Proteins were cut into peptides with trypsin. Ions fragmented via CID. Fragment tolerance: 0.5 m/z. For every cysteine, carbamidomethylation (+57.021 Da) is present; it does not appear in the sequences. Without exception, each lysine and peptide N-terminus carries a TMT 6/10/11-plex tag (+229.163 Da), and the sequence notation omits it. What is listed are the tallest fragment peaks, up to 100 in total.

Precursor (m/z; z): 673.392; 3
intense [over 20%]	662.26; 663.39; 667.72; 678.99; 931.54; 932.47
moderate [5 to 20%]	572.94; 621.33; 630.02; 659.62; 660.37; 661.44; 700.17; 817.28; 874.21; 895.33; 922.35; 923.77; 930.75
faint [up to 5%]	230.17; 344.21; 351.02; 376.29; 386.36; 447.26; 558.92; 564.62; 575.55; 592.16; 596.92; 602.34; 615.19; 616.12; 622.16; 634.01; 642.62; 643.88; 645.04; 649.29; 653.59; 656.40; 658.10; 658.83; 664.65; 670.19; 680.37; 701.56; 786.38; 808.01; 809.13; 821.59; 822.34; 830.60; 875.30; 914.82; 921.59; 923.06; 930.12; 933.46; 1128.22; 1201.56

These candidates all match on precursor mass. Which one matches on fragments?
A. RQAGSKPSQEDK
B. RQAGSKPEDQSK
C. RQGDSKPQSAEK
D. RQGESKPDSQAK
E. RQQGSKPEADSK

(D)

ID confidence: 99%
Peak assignments:
447.26 → y2
572.94 → b6++
621.33 → b7++
659.62 → y8++
662.26 → y4
663.39 → y4 isotope
678.99 → b8++
700.17 → b4
786.38 → b10++
874.21 → y6
875.30 → y6 isotope